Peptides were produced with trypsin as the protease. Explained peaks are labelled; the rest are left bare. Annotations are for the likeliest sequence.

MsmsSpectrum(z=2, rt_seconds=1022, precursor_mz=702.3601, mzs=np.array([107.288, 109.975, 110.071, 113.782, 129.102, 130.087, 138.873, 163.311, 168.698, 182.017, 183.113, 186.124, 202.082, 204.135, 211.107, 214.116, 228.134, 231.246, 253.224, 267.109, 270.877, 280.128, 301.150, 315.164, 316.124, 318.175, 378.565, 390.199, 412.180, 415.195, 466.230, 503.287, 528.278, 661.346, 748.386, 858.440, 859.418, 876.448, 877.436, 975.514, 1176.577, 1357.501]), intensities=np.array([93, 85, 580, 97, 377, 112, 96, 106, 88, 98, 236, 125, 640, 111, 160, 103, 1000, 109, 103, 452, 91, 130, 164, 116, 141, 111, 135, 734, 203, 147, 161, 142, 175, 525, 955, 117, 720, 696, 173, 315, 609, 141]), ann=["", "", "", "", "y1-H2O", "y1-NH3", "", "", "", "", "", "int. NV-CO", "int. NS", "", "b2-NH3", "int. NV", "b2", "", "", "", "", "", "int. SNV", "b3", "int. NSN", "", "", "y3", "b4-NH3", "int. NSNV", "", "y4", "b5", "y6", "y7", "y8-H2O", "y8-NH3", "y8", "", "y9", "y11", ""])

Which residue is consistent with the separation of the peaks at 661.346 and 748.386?
Peak-to-peak difference 87.040; matches serine (S), residue mass 87.032.

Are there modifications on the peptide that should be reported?
No, none.

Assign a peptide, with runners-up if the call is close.
1) INSNVQSGTINEK	near certain, 99%

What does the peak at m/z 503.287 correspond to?
The identity of the m/z 503.287 peak is y4: the last 4 residues (INEK), charge 1+.

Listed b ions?
b2, b3 and b5.

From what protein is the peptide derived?
Cytotoxin associated protein A (cagA, Q60FQ9, Helicobacter pylori), residues 1128 to 1140.

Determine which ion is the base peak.
Identity of m/z 228.134: b2 - the first 2 residues (IN), charge 1+.